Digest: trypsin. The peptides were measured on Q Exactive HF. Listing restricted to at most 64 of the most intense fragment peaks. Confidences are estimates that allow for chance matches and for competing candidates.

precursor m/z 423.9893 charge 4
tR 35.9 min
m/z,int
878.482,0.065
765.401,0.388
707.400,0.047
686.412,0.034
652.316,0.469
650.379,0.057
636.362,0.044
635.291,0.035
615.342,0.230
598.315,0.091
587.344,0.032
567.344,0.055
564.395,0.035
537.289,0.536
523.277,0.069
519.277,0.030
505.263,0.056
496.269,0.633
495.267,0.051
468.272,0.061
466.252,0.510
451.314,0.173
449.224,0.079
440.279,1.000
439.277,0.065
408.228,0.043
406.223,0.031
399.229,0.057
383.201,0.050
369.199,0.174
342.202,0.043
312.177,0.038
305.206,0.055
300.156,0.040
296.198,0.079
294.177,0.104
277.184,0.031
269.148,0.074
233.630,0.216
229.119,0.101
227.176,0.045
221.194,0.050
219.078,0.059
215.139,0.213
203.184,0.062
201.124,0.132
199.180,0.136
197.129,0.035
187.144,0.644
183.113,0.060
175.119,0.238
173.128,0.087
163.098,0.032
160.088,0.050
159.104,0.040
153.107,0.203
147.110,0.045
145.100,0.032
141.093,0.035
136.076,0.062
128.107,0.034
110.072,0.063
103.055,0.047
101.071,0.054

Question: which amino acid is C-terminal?
R = arginine.

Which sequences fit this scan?
1. (itraq8)-FYVTIIDAPGHR | secure, 99%

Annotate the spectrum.
imm H = 110.072; imm Y = 136.076; y1 = 175.119; y4++ = 233.630; y5++ = 269.148; IDA internal = 300.156; y2 = 312.177; IID internal = 342.202; y3 = 369.199; y7++ = 383.201; y4-NH3 = 449.224; y4 = 466.252; y5 = 537.289; a2 = 587.344; b2 = 615.342; y6-NH3 = 635.291; y6 = 652.316; a3 = 686.412; y7 = 765.401; y8 = 878.482

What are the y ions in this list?
y1, y2, y3, y4, y5, y6, y7 and y8.

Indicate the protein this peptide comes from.
Elongation factor 1-alpha (EF1A, E3T0W9), residues 85 to 96; the same sequence is also encoded elsewhere (other genes: 2).

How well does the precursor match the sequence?
The theoretical value, m/z 423.9898, yields a relative error of -1.2 ppm.